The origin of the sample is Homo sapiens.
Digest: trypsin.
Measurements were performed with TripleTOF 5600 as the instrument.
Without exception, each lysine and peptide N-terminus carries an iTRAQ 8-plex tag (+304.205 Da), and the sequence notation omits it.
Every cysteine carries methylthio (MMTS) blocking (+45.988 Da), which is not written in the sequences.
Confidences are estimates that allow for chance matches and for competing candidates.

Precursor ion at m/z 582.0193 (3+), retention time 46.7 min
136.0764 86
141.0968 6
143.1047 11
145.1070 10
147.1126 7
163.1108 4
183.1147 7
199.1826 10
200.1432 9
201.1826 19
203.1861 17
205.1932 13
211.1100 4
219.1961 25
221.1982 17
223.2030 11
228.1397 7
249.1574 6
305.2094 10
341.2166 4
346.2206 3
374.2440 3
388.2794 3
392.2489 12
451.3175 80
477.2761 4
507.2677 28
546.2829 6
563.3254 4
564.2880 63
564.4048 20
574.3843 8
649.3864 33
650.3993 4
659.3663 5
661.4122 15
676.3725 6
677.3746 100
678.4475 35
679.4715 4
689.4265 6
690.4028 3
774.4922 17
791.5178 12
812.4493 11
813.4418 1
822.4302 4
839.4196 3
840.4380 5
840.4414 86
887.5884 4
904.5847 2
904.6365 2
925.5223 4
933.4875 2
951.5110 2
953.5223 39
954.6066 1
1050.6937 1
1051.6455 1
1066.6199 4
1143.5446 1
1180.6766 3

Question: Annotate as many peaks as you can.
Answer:
ion	m/z
imm Y	136.08
intact tag	305.21
internal IIN	341.22
b1	392.25
y1	451.32
b2	507.27
b3-H2O	546.28
b3	564.29
y2	564.40
b4-H2O	659.37
y3-NH3	661.41
b4	677.37
y3	678.45
y4-NH3	774.49
y4	791.52
a5	812.45
b5-H2O	822.43
b5	840.44
y5-NH3	887.59
a6	925.52
b6	953.52
b7	1066.62

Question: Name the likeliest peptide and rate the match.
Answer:
- SDGIYIINLK (confidence 99%)

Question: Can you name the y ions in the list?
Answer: y1, y2, y3 and y4.

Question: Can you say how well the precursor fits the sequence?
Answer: theoretical_mz=582.0203; error=-1.8 ppm.